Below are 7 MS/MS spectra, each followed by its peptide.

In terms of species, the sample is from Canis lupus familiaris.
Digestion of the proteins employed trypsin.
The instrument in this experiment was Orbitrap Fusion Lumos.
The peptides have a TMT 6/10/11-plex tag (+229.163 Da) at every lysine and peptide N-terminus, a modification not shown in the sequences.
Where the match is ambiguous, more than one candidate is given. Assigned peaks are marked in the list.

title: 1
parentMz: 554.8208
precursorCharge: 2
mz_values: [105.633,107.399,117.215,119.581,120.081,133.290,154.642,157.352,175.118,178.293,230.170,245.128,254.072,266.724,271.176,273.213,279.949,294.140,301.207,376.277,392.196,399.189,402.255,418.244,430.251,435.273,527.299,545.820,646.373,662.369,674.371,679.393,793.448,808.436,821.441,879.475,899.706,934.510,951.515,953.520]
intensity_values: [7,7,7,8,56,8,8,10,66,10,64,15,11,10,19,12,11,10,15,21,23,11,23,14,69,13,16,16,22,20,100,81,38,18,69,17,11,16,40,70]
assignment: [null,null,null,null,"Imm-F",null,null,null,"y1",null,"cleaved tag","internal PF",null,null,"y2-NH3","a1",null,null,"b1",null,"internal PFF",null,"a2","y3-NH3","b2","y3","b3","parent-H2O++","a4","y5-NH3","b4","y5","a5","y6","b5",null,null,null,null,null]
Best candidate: AEPFFIR
Posterior probability: 0.99
Matched intensity: 72%; Order taken from the database: none

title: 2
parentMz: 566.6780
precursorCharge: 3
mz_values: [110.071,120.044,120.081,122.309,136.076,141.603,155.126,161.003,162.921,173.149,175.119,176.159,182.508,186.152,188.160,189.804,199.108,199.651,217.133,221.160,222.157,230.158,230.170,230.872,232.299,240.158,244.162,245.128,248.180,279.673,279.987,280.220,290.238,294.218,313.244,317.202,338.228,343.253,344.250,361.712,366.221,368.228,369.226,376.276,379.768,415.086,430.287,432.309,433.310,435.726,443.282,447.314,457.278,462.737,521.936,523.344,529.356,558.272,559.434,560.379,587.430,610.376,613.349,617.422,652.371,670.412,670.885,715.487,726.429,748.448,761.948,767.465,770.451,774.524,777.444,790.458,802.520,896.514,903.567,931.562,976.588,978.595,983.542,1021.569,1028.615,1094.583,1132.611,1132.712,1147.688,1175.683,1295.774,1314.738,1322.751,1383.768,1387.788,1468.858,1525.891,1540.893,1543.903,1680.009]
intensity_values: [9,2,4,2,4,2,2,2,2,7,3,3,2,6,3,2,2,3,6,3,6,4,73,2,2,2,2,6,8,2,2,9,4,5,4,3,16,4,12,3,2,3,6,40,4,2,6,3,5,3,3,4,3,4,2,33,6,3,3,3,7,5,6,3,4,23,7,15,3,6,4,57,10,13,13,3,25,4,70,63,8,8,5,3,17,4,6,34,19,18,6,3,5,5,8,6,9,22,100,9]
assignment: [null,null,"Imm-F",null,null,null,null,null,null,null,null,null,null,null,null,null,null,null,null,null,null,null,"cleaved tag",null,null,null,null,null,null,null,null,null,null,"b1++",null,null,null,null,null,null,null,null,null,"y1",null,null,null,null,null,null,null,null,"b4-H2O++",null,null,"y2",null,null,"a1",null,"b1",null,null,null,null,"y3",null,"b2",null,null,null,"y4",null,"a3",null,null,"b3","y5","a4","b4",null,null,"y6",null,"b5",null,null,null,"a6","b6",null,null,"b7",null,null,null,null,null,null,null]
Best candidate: KQSEPFFK
Posterior probability: 0.99
Matched intensity: 50%; Order taken from the database: none

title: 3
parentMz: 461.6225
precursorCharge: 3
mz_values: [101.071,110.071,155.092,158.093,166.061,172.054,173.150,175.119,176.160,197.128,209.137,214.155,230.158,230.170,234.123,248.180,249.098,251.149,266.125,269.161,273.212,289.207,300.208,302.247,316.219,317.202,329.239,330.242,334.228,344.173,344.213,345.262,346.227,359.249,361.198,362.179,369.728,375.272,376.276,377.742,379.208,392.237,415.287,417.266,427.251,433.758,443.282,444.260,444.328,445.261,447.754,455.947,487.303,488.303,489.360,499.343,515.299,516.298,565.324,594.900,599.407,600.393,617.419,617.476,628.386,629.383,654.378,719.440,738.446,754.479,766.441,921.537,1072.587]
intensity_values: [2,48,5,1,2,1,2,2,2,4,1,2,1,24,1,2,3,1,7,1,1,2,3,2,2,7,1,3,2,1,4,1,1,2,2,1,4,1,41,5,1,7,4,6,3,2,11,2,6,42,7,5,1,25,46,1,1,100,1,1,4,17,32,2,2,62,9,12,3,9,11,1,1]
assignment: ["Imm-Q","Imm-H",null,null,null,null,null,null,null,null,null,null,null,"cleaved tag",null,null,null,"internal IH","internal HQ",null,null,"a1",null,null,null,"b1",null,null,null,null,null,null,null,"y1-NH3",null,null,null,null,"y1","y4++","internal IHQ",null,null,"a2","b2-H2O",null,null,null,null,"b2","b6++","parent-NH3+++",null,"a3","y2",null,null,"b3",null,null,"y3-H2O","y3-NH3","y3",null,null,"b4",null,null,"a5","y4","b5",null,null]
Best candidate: SQAIHQLK
Posterior probability: 0.99
Matched intensity: 80%; Species: Canis lupus; Order taken from the database: none

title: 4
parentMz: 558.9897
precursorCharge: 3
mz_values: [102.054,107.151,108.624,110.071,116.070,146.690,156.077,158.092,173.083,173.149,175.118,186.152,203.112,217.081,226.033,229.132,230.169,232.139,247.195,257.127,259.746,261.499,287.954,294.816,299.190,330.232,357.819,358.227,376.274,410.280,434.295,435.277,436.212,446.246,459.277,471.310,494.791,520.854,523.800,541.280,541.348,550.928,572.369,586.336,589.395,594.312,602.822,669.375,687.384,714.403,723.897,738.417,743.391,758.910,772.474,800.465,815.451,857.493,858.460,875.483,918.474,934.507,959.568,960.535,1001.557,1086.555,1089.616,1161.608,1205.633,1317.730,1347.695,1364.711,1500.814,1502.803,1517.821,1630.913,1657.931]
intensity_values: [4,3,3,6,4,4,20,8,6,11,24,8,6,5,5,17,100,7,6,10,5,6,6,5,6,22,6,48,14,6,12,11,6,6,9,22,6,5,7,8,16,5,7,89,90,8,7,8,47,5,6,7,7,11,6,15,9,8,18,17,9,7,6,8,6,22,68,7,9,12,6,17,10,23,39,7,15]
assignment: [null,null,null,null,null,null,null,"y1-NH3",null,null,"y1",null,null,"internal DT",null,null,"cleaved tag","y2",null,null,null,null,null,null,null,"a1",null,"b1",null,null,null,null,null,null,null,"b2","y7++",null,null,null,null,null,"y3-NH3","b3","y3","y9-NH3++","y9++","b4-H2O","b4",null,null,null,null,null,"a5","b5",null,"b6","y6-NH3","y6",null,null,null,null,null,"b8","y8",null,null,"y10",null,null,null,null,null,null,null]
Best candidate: QLDTLGNDKGR
Posterior probability: 0.99
Matched intensity: 59%; Order taken from the database: N7-D8

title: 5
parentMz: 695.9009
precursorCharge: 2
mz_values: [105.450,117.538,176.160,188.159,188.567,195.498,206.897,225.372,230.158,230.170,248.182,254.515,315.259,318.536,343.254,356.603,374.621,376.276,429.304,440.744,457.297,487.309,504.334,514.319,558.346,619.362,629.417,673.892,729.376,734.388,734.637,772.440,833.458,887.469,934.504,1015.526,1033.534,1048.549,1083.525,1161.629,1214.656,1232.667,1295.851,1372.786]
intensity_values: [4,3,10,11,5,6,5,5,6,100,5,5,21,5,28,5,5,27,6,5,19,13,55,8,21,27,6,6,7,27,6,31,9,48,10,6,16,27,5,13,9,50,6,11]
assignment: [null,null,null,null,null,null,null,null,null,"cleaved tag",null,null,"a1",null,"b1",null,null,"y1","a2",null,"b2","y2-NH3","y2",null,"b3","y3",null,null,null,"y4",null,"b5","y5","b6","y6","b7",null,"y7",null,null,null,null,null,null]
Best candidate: LNTVDDQK
Posterior probability: 0.99
Matched intensity: 68%; Species: Canis lupus; Order taken from the database: none

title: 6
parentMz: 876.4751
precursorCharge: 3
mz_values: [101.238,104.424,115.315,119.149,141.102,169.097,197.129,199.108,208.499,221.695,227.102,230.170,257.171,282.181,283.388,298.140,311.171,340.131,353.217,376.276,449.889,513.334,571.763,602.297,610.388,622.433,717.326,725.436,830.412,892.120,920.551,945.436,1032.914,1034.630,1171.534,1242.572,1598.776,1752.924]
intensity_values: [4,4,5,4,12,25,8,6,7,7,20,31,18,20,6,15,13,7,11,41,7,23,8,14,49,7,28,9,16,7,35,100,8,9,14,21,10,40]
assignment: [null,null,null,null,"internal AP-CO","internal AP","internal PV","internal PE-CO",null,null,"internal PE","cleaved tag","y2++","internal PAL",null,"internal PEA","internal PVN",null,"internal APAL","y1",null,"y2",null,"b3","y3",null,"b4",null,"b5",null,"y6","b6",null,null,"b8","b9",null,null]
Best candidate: QEDDLDPEAPALALPVNPHK
Posterior probability: 0.99
Matched intensity: 78%; Species: Canis lupus; Order taken from the database: Q1-D3, P7-E8, P10-L14, P15-N17

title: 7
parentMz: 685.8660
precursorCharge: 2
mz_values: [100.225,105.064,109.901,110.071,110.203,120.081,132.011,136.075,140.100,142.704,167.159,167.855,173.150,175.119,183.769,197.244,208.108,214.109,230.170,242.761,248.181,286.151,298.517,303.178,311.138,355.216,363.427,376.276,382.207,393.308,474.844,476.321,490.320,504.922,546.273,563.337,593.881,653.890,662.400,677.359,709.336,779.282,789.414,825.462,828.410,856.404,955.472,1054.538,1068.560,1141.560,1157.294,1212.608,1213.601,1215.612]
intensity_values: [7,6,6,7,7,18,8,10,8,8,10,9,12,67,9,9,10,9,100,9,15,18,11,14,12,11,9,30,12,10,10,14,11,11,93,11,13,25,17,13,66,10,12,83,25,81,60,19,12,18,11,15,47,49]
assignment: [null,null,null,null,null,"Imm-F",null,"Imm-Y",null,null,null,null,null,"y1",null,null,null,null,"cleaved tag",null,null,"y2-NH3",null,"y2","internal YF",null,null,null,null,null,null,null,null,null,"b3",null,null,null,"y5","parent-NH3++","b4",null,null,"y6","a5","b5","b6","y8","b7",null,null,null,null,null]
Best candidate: SNDYFVLQR
Posterior probability: 0.99
Matched intensity: 59%; Species: Canis lupus; Order taken from the database: N2-D3